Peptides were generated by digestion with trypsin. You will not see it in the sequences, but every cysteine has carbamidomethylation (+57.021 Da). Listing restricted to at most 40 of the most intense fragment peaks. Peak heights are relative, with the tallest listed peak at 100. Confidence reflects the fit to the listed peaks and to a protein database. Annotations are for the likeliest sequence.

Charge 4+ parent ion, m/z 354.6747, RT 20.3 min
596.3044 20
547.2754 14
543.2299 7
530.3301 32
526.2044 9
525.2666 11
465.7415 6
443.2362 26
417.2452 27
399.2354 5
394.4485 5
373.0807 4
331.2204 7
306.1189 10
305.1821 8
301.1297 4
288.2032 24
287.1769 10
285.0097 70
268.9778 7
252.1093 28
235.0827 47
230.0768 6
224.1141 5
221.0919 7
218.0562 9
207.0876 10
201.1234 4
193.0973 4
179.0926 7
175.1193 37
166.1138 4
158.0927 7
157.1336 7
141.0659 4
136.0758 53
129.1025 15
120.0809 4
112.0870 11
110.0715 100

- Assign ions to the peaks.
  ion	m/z
imm H	110.0715
imm R-NH3	112.0870
imm Y	136.0758
a2	158.0927
y2^2	166.1138
y1	175.1193
internal YG-CO	193.0973
internal YG	221.0919
internal NH-CO	224.1141
internal ND	230.0768
internal NH	252.1093
y4^2	287.1769
internal HY	301.1297
b3-NH3	306.1189
y2	331.2204
internal IER	399.2354
y3-NH3	443.2362
y8^2	465.7415
b5-NH3	526.2044
b5	543.2299
y9^2	547.2754

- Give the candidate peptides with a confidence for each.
  ANHYGANDIERR
Conf.: 0.99

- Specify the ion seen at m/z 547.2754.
  Ion: y9^2. m/z: 547.2754. Corresponds to the last 9 residues (YGANDIERR), charge 2+.

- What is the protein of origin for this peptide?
  Spectrin alpha chain (A0A5K4F8H0), residues 855 to 866.